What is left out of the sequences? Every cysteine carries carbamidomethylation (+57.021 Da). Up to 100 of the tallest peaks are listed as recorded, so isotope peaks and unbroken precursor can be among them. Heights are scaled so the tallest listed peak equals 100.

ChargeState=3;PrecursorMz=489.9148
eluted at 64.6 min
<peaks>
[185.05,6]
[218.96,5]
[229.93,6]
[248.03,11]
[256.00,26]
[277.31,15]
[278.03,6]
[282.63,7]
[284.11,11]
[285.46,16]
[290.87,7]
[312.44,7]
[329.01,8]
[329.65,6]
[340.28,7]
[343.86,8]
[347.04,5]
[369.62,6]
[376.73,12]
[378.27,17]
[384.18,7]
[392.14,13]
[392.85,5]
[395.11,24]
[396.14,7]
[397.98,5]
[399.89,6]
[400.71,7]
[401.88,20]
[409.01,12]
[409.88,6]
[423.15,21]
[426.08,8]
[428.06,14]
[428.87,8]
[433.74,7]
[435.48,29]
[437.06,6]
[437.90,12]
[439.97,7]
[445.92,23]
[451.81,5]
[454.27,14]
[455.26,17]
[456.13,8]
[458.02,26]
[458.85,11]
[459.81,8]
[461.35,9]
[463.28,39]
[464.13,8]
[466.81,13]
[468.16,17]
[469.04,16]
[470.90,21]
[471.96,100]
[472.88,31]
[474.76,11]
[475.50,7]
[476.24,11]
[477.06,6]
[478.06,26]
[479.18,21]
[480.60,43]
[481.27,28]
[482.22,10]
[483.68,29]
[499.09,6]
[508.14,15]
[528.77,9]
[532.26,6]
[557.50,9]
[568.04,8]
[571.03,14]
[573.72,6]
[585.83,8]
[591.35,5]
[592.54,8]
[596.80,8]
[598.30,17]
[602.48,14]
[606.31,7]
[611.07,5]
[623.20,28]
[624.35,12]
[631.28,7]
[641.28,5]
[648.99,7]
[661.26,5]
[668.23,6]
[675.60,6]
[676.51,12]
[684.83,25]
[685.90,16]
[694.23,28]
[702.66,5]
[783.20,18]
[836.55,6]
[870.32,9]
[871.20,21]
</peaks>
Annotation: 248.03 = y2 +TK, 395.11 = y3 +F, 508.14 = y4 +L, 623.20 = y5 +D, 783.20 = y6 +C, 392.14 = y6++, 870.32 = y7 +S, 684.83 = y11++, 384.18 = b3 +VFH, 598.30 = b5 +TI, 423.15 = b7++ +SC, 480.60 = b8++ +D, 661.26 = b11++ +LFT, 471.96 = b8-H2O++, 396.14 = y3 13C, 624.35 = y5 13C
First choice: VFHTISCDLFTK [99%]
Mods: only the fixed ones; Calculated monoisotopic mass: 1466.7228 Da; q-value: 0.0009

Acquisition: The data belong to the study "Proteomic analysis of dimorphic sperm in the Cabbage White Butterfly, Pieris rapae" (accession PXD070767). The sample was taken from Pieris rapae rapae. The sample: health: wild-caught adult male. Protein digestion was performed with trypsin. The mass spectrometer used was Orbitrap Fusion Lumos, with CID as the fragmentation method. MS2 resolution: low (0.5 m/z tolerance).